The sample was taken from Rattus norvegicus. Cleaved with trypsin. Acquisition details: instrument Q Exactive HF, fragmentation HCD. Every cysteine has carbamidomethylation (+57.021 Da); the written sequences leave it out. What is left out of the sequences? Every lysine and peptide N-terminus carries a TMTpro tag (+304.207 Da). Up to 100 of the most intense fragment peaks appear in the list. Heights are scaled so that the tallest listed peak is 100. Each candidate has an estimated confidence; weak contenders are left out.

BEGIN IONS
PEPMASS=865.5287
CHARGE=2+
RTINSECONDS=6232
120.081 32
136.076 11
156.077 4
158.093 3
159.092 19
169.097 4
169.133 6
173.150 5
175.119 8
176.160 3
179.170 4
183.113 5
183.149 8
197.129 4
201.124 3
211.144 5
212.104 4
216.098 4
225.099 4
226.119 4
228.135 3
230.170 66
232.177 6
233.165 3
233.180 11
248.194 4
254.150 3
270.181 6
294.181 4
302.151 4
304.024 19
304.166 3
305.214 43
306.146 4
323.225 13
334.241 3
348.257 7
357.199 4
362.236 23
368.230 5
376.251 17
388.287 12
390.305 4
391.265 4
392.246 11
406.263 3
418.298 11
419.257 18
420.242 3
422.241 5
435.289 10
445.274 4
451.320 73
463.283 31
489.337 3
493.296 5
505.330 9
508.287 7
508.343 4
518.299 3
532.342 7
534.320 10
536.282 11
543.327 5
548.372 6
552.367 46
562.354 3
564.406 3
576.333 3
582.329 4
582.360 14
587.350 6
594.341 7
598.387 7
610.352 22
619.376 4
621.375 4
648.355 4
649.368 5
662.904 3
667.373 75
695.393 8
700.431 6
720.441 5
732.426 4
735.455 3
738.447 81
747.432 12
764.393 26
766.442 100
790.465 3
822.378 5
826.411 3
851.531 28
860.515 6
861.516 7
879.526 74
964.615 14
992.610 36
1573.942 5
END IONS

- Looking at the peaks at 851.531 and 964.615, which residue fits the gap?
  They sit 113.084 apart, and that matches leucine or isoleucine (L/I) (residue mass 113.084).

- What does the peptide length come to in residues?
  10 residues in total.

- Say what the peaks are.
  y_1 451.320; y_2 552.367; y_3 738.447; y_4 851.531; y_5 964.615; y_6++ 532.342; b_1 362.236; b_2 463.283; b_3 610.352; b_4 667.373; b_5 766.442; b_6 879.526; b_7 992.610; y_3-H2O 720.441; b_2-H2O 445.274; b_4-H2O 649.368; b_6-H2O 861.516; a_1 334.241; a_2 435.289; a_3 582.360; internal-GVL 270.181; internal-FGV 304.166; internal-TFG 306.146; imm F 120.081; imm W 159.092; tag ion 305.214

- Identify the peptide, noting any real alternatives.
  GTFGVLLWTK
Conf.: high, 99%

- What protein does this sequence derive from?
  Glutathione S-transferase theta-2 (Gstt2, P30713), residues 108 to 117.

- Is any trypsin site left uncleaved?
  Missed cleavages: none.

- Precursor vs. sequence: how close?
  The expected m/z is 865.5285, making the error +0.3 ppm.

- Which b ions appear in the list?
  b1, b2, b3, b4, b5, b6 and b7.